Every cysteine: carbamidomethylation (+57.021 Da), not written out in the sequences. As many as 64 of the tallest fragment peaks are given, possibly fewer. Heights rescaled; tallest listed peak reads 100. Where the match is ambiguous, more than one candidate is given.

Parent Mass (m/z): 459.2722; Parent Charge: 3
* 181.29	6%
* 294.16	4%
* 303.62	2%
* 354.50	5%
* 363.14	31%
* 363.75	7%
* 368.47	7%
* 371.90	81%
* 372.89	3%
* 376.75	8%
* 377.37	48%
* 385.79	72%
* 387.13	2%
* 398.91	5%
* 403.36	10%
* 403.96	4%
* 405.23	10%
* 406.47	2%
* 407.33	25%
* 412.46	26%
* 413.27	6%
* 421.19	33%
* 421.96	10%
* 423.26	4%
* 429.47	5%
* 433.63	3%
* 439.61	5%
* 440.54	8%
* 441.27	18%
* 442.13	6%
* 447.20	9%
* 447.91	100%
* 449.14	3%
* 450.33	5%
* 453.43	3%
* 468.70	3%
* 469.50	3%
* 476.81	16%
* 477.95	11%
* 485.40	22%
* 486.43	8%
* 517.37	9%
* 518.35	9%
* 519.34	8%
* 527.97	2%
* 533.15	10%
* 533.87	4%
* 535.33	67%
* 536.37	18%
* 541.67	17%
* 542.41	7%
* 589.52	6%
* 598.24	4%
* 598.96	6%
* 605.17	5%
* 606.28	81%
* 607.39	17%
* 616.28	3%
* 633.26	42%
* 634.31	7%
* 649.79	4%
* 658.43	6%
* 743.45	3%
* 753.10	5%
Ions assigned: 294.16: y2 +LR[Label:13C(6)], 407.33: y3 +L, 535.33: y4 +Q, 606.28: y5 +A, 743.45: y6 +H, 405.23: b3 +R[Label:13C(6)]LE, 633.26: b5 +NN, 385.79: b6 2+ +H, 421.19: b7 2+ +A, 485.40: b8 2+ +Q, 517.37: y4-H2O, 376.75: b6-H2O 2+, 412.46: b7-H2O 2+, 377.37: a3, 541.67: b9 2+ or y9-H2O 2+, 536.37: y4 iso1, 634.31: b5 iso1
Candidate peptides:
* R[Label:13C(6)]LENNHAQLLR[Label:13C(6)]: 0.99
Modified residues: a heavy SILAC label on R1 and a heavy SILAC label on R11 | Formula: C45[13C]12H98N22O17 | Calculated monoisotopic mass: 1374.7883 Da | Intensity explained: 50% | Backbone bonds with an ion: 6 of 10 | Protein match: Caveolae-associated protein 2 (Cavin2, Q63918) | Location: 141-151 | Measured neutral mass: 1374.795 Da | Stretches of unproven order: R1-E3, L10-R11

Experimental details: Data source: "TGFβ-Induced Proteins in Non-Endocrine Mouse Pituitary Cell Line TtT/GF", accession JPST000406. Organism(s): Mus musculus. Sample details: strain: TtT/GF; material: cultured cells; silac mix: vehicle (light) and SB431542 TGFβ receptor I inhibitor (heavy); fraction: fraction 24. The peptides result from digestion with trypsin. What were the spectra measured on? LTQ Orbitrap. Fragments were measured at unit resolution, so match them within 0.5 m/z.